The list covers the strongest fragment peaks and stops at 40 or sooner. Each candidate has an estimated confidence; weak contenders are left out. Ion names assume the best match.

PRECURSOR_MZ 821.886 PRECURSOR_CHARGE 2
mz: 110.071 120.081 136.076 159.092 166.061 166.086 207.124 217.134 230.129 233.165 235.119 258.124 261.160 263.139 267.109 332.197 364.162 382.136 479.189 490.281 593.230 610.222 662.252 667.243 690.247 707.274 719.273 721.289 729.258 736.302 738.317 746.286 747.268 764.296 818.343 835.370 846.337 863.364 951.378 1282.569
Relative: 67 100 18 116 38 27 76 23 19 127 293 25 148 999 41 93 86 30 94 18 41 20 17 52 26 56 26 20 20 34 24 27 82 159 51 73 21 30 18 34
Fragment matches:
- 110.071: imm. H
- 120.081: imm. F
- 159.092: imm. W
- 166.086: y1
- 207.124: int. PH-28
- 230.129: int. AW-28
- 233.165: a2
- 235.119: int. PH
- 258.124: int. AW
- 261.160: b2
- 263.139: y2
- 267.109: int. HE
- 332.197: b3
- 364.162: int. PHE
- 382.136: int. HED
- 479.189: int. PHED
- 593.230: int. PHEDN
- 707.274: int. PHEDNN
Peptide: IFAWPHEDNNGVPF
Assignment confidence: 30%
Alternative assignments: something else 70%

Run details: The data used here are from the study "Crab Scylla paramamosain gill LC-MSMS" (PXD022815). Sampled organism(s): Scylla paramamosain. Enzyme used for proteolysis: trypsin. The peptide ions were fragmented by HCD; the mass spectrometer was Orbitrap Fusion Lumos.